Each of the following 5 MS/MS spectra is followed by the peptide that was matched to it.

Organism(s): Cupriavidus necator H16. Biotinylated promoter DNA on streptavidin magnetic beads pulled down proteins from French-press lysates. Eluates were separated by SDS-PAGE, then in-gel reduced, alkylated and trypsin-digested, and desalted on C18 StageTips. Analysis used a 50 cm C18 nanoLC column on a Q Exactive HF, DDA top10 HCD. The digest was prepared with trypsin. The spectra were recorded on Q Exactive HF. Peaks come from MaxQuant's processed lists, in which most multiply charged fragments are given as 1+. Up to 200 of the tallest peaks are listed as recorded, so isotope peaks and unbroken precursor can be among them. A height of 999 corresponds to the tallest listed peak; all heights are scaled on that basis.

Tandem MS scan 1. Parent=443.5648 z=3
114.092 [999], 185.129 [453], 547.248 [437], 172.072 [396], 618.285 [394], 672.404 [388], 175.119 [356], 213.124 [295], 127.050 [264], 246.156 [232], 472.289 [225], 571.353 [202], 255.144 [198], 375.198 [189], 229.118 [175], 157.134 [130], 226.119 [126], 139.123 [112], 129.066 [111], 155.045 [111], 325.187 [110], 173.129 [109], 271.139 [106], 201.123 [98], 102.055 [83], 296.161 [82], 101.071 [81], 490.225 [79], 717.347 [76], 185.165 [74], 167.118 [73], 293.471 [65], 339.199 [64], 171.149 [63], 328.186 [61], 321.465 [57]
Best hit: GNVVELVAGDEAR
Confidence: near certain, 99%
Modified residues: none
Calculated monoisotopic mass: 1327.6732 Da
Backbone bonds with an ion: 9 of 12
Protein match: DUF5666 domain-containing protein (H16_A0496, Q0KEC5)
Location: 61-73
Taxon: Cupriavidus necator
Annotated peaks: {"102.06": "E immonium", "155.05": "b2-NH3", "172.07": "b2", "175.12": "y1", "246.16": "y2", "271.14": "b3", "328.19": "int VVE", "375.20": "y3", "490.23": "y4", "547.25": "y5", "618.29": "y6", "717.35": "y7"}

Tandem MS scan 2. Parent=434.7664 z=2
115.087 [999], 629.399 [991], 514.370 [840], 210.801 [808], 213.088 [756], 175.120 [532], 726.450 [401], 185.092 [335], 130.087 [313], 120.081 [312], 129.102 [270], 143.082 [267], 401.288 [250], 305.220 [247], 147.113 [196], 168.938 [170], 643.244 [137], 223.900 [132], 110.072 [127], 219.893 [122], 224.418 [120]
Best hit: AAPDIILR
Confidence: near certain, 99%
Modified residues: none
Calculated monoisotopic mass: 867.5178 Da
Backbone bonds with an ion: 5 of 7
Protein match: Putative aldolase (PHG120, Q7WXK4)
Location: 76-83
Taxon: Cupriavidus necator
Annotated peaks: {"115.09": "a2", "143.08": "b2", "175.12": "y1", "185.09": "int PD-CO", "213.09": "int PD", "401.29": "y3", "514.37": "y4", "629.40": "y5", "726.45": "y6"}

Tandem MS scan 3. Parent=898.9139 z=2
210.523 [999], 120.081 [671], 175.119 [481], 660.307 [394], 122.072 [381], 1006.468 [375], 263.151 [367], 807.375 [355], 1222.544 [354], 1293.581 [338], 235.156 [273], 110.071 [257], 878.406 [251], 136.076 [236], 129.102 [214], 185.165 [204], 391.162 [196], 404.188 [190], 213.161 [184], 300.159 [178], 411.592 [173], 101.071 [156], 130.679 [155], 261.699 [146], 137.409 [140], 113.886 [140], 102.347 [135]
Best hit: IADGFADTGAAFGGAAGGDR
Confidence: very likely, 90%
Modified residues: none
Calculated monoisotopic mass: 1795.8125 Da
Backbone bonds with an ion: 9 of 19
Protein match: Insulinase family protein (H16_A0365, Q0KEQ5)
Location: 105-124
Taxon: Cupriavidus necator
Annotated peaks: {"120.08": "F immonium", "175.12": "y1", "300.16": "b3", "391.16": "int ADGF", "404.19": "y4", "660.31": "y8", "807.38": "y9", "878.41": "y10", "1006.47": "y12", "1222.54": "y14", "1293.58": "y15"}

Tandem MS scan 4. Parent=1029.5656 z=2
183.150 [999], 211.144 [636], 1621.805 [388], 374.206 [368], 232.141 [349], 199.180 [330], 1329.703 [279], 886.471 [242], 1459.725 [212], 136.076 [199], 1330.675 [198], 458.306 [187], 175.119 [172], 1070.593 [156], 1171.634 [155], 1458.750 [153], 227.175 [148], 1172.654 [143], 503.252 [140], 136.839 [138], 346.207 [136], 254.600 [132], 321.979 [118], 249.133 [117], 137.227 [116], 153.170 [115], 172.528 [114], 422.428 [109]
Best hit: ILPIYEGTTAIQANDLIGR
Confidence: near certain, 99%
Modified residues: none
Calculated monoisotopic mass: 2057.1157 Da
Backbone bonds with an ion: 10 of 18
Protein match: 3-methylmercaptopropionyl-CoA dehydrogenase (H16_A0816, Q0KDF8)
Location: 434-452
Taxon: Cupriavidus necator
Annotated peaks: {"136.08": "Y immonium", "175.12": "y1", "183.15": "int LP-CO", "199.18": "a2", "211.14": "int LP", "227.18": "b2", "232.14": "y2", "374.21": "int PIY", "458.31": "y4", "503.25": "int PIYE", "886.47": "y8", "1070.59": "y10", "1171.63": "y11", "1172.65": "b11", "1329.70": "y13", "1458.75": "y14", "1621.81": "y15"}

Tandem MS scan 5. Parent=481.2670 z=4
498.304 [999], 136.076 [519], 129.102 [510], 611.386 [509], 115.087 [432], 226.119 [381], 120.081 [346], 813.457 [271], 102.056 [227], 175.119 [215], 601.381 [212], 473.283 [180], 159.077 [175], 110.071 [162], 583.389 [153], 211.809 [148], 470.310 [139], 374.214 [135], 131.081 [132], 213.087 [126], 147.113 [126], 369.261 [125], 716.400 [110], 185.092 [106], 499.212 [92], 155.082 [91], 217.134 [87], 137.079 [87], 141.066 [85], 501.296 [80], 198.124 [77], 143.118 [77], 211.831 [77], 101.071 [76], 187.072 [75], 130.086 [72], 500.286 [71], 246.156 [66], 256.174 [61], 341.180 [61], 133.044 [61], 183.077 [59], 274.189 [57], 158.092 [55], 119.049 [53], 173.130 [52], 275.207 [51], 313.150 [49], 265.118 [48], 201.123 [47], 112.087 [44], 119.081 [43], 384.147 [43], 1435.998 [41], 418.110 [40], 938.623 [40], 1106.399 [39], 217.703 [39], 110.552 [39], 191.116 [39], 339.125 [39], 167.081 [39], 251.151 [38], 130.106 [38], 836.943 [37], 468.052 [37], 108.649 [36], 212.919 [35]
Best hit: RVIELPQSADPDKVQAR
Confidence: near certain, 99%
Modified residues: none
Calculated monoisotopic mass: 1921.0381 Da
Backbone bonds with an ion: 11 of 16
Protein match: Hsp20/alpha crystallin family protein (ibpA1, Q0KBR3)
Location: 106-122
Taxon: Cupriavidus necator
Annotated peaks: {"101.07": "Q immonium", "102.06": "E immonium", "112.09": "R-NH3 immonium", "120.08": "b2-NH3^2+", "158.09": "y1-NH3", "175.12": "y1", "246.16": "y2", "256.17": "b2", "313.15": "int PQS", "341.18": "int PDK", "369.26": "b3", "374.21": "y3", "470.31": "a4", "473.28": "y4", "498.30": "b4", "499.21": "int PQSAD", "583.39": "a5", "601.38": "y5", "611.39": "b5", "716.40": "y6", "813.46": "y7"}